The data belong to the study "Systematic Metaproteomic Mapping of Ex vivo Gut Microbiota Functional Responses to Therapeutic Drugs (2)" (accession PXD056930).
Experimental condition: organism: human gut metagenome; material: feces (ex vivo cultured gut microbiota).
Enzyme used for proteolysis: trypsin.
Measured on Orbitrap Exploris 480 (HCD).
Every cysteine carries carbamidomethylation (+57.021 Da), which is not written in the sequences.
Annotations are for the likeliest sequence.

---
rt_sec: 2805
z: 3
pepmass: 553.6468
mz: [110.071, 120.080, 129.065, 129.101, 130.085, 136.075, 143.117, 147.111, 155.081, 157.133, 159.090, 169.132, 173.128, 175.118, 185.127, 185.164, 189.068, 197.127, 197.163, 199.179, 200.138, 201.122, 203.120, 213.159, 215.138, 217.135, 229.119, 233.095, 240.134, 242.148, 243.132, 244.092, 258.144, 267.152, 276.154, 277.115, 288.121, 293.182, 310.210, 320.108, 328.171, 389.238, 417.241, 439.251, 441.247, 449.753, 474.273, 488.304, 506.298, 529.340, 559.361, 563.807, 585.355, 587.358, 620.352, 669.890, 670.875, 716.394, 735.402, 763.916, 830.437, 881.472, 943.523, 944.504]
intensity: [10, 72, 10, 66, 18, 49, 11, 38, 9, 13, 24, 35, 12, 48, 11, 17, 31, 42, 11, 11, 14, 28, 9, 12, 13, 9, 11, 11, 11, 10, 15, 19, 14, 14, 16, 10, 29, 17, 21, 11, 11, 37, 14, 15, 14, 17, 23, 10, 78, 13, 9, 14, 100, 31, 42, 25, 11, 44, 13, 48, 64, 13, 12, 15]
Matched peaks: 147.111 y1+ +K, 276.154 y2+ +E, 389.238 y3+ +L, 488.304 y4+ +V, 585.355 y5+ +P, 293.182 y5++, 716.394 y6+ +M, 944.504 y8+ +DI, 474.273 b4+, 587.358 b5+ +I, 830.437 b7+ +QD, 943.523 b8+ +I, 129.101 y1-H2O+, 130.085 y1-NH3+, 258.144 y2-H2O+, 559.361 a5+, 310.210 internal-PVL, 439.251 internal-PVLE, 441.247 internal-IMPV
Proposed sequence: KITMIQDIMPVLEK - 99%
Modified residues: none | Molecular formula: C74H131N17O21S2 | Intensity explained: 37% | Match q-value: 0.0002 | Precursor neutral mass: 1657.919 Da